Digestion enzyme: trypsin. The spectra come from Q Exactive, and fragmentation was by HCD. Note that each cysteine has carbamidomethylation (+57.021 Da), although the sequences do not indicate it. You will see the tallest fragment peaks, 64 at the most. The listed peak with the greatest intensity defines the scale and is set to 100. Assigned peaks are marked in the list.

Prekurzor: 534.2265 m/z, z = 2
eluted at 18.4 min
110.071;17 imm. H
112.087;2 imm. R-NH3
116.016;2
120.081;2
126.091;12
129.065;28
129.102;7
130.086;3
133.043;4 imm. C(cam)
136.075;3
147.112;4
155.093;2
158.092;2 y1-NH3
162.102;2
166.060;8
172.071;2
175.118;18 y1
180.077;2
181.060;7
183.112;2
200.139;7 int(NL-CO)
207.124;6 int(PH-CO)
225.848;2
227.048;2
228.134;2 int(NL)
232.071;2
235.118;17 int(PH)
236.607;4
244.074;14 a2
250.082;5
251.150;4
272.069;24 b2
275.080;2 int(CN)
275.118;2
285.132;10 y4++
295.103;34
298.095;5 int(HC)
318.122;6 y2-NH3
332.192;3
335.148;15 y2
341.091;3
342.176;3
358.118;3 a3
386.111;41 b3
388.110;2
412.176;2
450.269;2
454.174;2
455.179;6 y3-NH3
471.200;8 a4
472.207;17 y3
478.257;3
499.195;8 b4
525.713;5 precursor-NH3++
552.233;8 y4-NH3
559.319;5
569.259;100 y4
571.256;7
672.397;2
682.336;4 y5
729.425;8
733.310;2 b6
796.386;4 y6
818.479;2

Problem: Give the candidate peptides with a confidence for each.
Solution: [-17.0265]-QCNLPHCR [99%]

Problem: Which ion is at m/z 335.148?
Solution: m/z 335.148 represents y2, namely the last 2 residues (CR), charge 1+.

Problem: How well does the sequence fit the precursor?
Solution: With a calculated m/z of 534.2291, the error comes to -4.9 ppm.

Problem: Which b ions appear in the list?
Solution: b2, b3, b4 and b6.

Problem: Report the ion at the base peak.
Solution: m/z 569.259, ion y4, the last 4 residues (PHCR), charge 1+.